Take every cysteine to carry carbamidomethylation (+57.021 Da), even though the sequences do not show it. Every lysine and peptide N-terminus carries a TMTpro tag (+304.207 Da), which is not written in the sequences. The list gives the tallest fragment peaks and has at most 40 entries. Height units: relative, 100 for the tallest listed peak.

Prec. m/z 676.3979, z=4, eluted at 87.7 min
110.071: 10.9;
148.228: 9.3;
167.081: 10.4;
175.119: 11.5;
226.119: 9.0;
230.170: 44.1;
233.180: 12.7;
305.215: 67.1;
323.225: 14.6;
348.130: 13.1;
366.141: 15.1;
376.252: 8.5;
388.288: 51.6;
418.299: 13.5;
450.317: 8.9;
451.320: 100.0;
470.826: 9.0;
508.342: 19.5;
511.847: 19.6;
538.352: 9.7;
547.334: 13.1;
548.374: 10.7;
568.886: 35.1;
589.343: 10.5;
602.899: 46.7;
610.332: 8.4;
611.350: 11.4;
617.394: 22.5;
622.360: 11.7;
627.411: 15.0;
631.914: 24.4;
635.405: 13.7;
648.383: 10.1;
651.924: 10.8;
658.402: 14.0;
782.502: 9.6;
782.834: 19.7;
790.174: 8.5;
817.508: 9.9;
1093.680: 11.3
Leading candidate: LKATVT[Phospho]PS[Phospho]PVKGK
Reliability: near certain
Formula: C92[13C]28H210N20[15N]8O35P2
Error: -2.4 ppm
Bond coverage: 6 of 12
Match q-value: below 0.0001
Protein match: Nuclear ubiquitous casein and cyclin-dependent kinase substrate 1 (NUCKS1, Q9H1E3)
Precursor neutral mass: 2701.562 Da
Order not shown by the fragments: K2-T4, V5-S8, P9-V10
Matched peaks: tag ion at 305.215, b1 at 418.299, y1 at 451.320, y3++ at 470.826, y2 at 508.342, b4++ at 511.847, y5++ at 568.886, b6-H3PO4++ at 602.899, y7-H3PO4++ at 651.924

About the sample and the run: The analysed material came from Homo sapiens. Sample details: material: cortical organoids. The protease used was trypsin. Note that the data were acquired on Orbitrap Fusion Lumos with HCD fragmentation.